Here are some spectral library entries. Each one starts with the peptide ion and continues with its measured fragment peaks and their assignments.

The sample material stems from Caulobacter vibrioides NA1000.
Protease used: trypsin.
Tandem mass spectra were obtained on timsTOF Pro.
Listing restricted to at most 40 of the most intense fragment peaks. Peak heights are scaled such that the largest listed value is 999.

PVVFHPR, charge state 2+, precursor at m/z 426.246
(212.140, 71)
(254.158, 59) <y2-H2O>
(286.147, 148)
(290.153, 98)
(293.194, 61)
(296.195, 63) <b3>
(304.795, 70)
(308.158, 57)
(326.677, 84)
(340.667, 89)
(347.202, 139)
(353.824, 65)
(384.203, 104) <internal-VFH>
(390.636, 64)
(409.227, 89) <y3>
(434.231, 63)
(449.277, 74)
(470.264, 99)
(494.339, 70)
(499.266, 76)
(504.285, 116)
(506.297, 69)
(553.273, 65)
(556.294, 743) <y4>
(571.293, 67)
(571.368, 57)
(635.285, 57)
(638.335, 88) <y5-NH3>
(640.348, 57)
(655.351, 218)
(655.368, 999) <y5>
(655.392, 86)
(668.835, 67)
(670.359, 96)
(680.339, 90)
(686.391, 56)
(708.390, 73)
(742.409, 86)
(754.435, 690) <y6>
(779.403, 67)
Certainty: probable, 95%

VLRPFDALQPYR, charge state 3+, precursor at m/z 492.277
(255.149, 30)
(258.119, 53)
(293.194, 38)
(304.107, 37)
(321.152, 113) <y2-NH3>
(338.182, 73) <y2>
(338.190, 38)
(369.260, 29) <b3>
(386.734, 38)
(400.227, 104) <b7²⁺>
(417.221, 48) <y3-H2O>
(418.047, 30)
(418.199, 89)
(418.224, 54)
(433.650, 37)
(435.233, 999) <y3>
(442.776, 36)
(494.910, 39)
(514.297, 73)
(516.275, 31)
(528.256, 32)
(546.264, 276) <y4-NH3>
(554.287, 31)
(563.292, 516) <y4>
(602.310, 38)
(659.353, 36) <y5-NH3>
(676.378, 216) <y5>
(688.373, 222) <y11²⁺>
(700.381, 61)
(728.360, 35)
(728.406, 495) <b6>
(731.421, 31)
(747.412, 38) <y6>
(772.448, 34)
(799.445, 820) <b7>
(884.516, 40)
(885.542, 44)
(912.530, 280) <b8>
(1088.571, 153)
(1358.706, 120) <y11-NH3>
Certainty: confident, 99%